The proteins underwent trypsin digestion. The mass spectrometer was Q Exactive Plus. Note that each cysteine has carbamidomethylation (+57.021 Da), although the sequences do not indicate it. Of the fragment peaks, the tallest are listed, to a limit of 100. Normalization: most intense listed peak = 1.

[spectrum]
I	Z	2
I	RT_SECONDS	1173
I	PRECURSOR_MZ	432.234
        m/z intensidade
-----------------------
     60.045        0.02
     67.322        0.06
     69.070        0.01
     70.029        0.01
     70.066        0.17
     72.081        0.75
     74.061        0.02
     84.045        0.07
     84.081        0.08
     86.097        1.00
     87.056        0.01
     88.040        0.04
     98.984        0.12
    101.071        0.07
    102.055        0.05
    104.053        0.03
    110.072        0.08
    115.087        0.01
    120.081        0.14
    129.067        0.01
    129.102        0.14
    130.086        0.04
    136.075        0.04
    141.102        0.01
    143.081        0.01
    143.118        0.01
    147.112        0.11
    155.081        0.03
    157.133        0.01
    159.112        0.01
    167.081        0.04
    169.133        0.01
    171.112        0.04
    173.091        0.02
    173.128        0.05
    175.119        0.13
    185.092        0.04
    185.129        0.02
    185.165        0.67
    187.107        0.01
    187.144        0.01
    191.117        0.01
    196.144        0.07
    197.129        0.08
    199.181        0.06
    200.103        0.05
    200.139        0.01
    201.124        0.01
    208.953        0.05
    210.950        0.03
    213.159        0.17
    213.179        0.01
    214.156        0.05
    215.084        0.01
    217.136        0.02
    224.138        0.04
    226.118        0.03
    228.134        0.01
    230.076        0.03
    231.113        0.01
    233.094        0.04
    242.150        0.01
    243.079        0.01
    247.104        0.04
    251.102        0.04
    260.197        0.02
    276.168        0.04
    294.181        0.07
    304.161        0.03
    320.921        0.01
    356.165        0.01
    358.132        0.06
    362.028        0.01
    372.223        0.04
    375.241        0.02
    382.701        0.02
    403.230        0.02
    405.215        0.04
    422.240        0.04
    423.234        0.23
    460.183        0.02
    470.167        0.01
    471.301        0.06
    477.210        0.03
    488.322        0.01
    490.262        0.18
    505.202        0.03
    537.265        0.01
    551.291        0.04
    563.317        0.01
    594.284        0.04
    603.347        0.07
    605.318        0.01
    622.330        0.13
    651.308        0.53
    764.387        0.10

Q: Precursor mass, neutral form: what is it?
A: The expression (m/z − 1.00728) × 2 evaluates to 862.453 Da.

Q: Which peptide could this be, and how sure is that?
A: VLGGDQFK
Match confidence: 99%

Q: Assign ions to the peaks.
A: 72.081 immonium V, 84.045 immonium Q-NH3, 84.081 immonium K-NH3, 86.097 immonium L/I, 88.040 immonium D, 101.071 immonium Q, 120.081 immonium F, 129.102 y1-H2O, 130.086 y1-NH3, 143.118 int LG-CO, 147.112 y1, 171.112 int LG, 185.165 a2, 213.159 b2, 228.134 int LGG, 230.076 int GGD, 276.168 y2-H2O, 294.181 y2, 358.132 int GGDQ, 382.701 y7++, 405.215 y3-NH3, 422.240 y3, 423.234 prec-H2O++, 537.265 y4, 594.284 y5, 651.308 y6, 764.387 y7

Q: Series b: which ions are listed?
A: b2.

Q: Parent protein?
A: Uncharacterized protein (NEZAVI_LOCUS1616, A0A9P0E5B2), residues 182 to 189.

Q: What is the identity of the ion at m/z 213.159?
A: Peak at m/z 213.159, assigned b2: the first 2 residues (VL), charge 1+.